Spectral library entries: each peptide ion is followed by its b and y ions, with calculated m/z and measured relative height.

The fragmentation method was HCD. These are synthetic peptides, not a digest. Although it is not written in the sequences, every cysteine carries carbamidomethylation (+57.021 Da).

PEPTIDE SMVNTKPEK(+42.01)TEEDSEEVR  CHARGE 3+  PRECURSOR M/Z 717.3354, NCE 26
175.119/40 y1
219.080/679 b2
274.187/40 y2
318.148/150 b3
403.230/30 y3
532.273/70 y4
533.239/40 b5
619.305/130 y5
632.289/30 y10++
644.316/20 b11++
708.837/40 b12++
734.332/240 y6
745.336/180 y12++
809.384/130 y13++
859.908/150 y14++
863.374/320 y7
887.429/20 b8
916.929/739 y15++
966.463/999 y16++
992.417/190 y8
1057.535/30 b9
1093.464/120 y9
1489.665/260 y12

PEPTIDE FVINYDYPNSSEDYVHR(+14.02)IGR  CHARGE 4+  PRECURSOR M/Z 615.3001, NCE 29
247.144/300 b2
360.228/30 b3
415.883/30 y10+++
457.770/170 y7++
474.271/60 b4
515.259/629 y13+++
569.613/60 y14+++
579.804/230 y9++
623.320/310 y10++
637.334/60 b5
666.836/569 y11++
723.858/579 y12++
752.361/200 b6
772.384/999 y13++
853.916/200 y14++
911.429/170 y15++
915.425/60 b7
992.961/120 y16++
1049.983/100 y17++

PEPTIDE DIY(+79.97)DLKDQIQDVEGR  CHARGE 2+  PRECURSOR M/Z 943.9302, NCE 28
175.119/180 y1
229.118/90 b2
232.140/420 y2
361.183/180 y3
460.251/270 y4
472.148/330 b3
575.278/380 y5
587.175/769 b4
650.846/380 y11++
700.259/170 b5
703.337/410 y6
708.360/110 y12++
816.421/370 y7
829.875/669 y13++
886.417/430 y14++
1059.506/999 y9
1071.439/110 b8
1187.601/470 y10
1300.686/330 y11
1415.713/120 y12
1427.609/140 b11

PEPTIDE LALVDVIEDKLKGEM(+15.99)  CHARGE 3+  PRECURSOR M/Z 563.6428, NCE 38
166.053/340 y1
185.128/999 b2
295.096/30 y2
298.213/120 b3
352.117/80 y3
418.713/30 y7++
480.212/270 y4
483.234/30 y8++
512.308/20 b5
539.776/140 y9++
589.310/70 y10++
593.296/160 y5
646.824/90 y11++
696.358/80 y12++
721.391/150 y6
752.900/30 y13++
836.418/160 y7
965.461/240 y8
1078.545/170 y9
1177.613/30 y10
1292.640/60 y11

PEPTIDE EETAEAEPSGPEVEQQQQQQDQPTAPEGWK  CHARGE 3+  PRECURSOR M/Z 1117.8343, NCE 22
147.113/30 y1
333.192/20 y2
360.140/20 b3
390.214/60 y3
431.177/30 b4
443.227/30 y8++
560.220/80 b5
616.309/639 y5
631.257/160 b6
687.346/90 y6
692.828/40 y12++
756.857/40 y13++
760.300/649 b7
820.887/40 y14++
884.916/40 y15++
885.446/460 y8
944.384/70 b9
948.945/70 y16++
1001.406/50 b10
1013.467/150 y17++
1063.001/20 y18++
1128.532/110 y10
1176.049/70 y20++
1204.559/100 y21++
1227.501/40 b12
1256.591/70 y11
1296.602/999 y23++
1326.570/90 b13
1361.123/110 y24++
1384.649/40 y12
1396.642/60 y25++
1455.612/30 b14
1461.163/10 y26++
1512.708/30 y13
1583.671/30 b15
1711.729/10 b16
1839.788/20 b17

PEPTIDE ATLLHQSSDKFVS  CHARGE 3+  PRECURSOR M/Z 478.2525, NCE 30
106.050/480 y1
173.092/949 b2
205.118/340 y2
286.176/20 b3
352.187/60 y3
419.725/40 b8++
449.219/60 y8++
480.282/70 y4
517.749/999 y9++
536.319/50 b5
541.285/30 b10++
574.291/589 y10++
595.309/100 y5
630.833/669 y11++
681.357/380 y12++
682.341/160 y6
769.373/180 y7
897.431/200 y8
953.469/40 b9
1034.490/80 y9

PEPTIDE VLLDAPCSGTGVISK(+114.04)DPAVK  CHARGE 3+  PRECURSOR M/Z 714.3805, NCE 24
147.113/30 y1
213.160/350 b2
246.181/20 y2
326.244/60 b3
414.271/180 y4
441.271/70 b4
512.308/60 b5
529.298/40 y5
686.875/40 y13++
806.922/30 b15++
815.417/999 y15++
850.935/300 y16++
858.468/130 y7
864.435/30 b16++
908.449/440 y17++
948.480/30 b18++
964.991/719 y18++
971.552/90 y8
1021.533/40 y19++
1071.514/30 b11

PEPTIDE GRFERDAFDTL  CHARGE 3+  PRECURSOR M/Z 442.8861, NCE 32
132.102/190 y1
233.150/30 y2
381.188/130 b6++
416.707/90 b7++
490.241/140 b4
547.754/999 b9++
598.278/110 b10++

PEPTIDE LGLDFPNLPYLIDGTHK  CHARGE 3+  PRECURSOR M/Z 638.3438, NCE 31
147.113/30 y1
171.113/200 b2
221.624/10 y4++
284.172/100 y2
284.197/40 b3
335.680/20 y6++
385.219/30 y3
392.222/20 y7++
399.224/150 b4
442.241/300 y4
473.753/10 y8++
522.280/270 y9++
546.292/130 b5
557.268/290 y5
578.822/60 y10++
635.843/20 y11++
643.345/40 b6
670.352/350 y6
684.370/310 y12++
757.388/210 b7
757.904/100 y13++
783.436/290 y7
870.472/130 b8
900.470/20 y16++
946.499/200 y8
1043.552/999 y9
1130.588/30 b10
1156.636/80 y10
1243.672/10 b11
1270.679/50 y11
1367.732/90 y12

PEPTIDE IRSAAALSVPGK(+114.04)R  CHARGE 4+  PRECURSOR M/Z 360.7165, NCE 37
175.119/180 y1
270.192/80 b2
286.169/360 y4++
357.224/140 b3
417.257/250 y2
428.262/220 b4
474.278/300 y3
499.299/410 b5
570.336/480 b6
571.331/999 y4
670.399/40 y5
683.420/70 b7
757.432/80 y6
770.452/30 b8

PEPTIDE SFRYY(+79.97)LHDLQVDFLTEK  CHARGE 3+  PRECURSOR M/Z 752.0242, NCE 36
147.113/280 y1
235.108/50 b2
276.155/100 y2
377.203/150 y3
391.209/50 b3
490.287/50 y4
524.226/290 b7++
554.272/40 b4
581.740/999 b8++
637.356/110 y5
638.282/290 b9++
702.311/500 b10++
751.845/180 b11++
797.302/130 b5
809.359/619 b12++
851.451/40 y7
882.893/50 b13++
910.386/280 b6
1047.445/50 b7
1092.594/30 y9
1162.472/90 b8
1207.620/40 y10
1275.556/50 b9

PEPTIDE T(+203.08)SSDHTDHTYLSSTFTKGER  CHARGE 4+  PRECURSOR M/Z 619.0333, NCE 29
175.119/160 y1
295.666/140 y5++
361.183/460 y3
369.201/80 y6++
419.725/80 y7++
463.241/80 y8++
489.278/270 y4
506.757/240 y9++
509.591/50 y13+++
563.299/360 y10++
590.326/509 y5
593.236/50 b9++
627.303/490 y16+++
644.830/330 y11++
665.645/160 y17+++
694.656/999 y18+++
723.666/579 y19+++
723.991/589 b18+++
737.394/380 y6
763.884/170 y13++
821.397/120 y14++
838.442/280 y7
871.921/270 y15++
925.474/290 y8
940.450/210 y16++
997.964/70 y17++
1012.506/819 y9
1041.480/370 y18++
1125.590/300 y10
1288.653/50 y11

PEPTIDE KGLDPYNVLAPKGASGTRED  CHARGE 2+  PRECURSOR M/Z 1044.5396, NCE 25
414.235/999 b4
837.926/500 y16++
980.492/250 y19++
1017.496/375 y10
1071.583/250 b10
1088.533/125 y11
1201.617/125 y12
1674.845/250 y16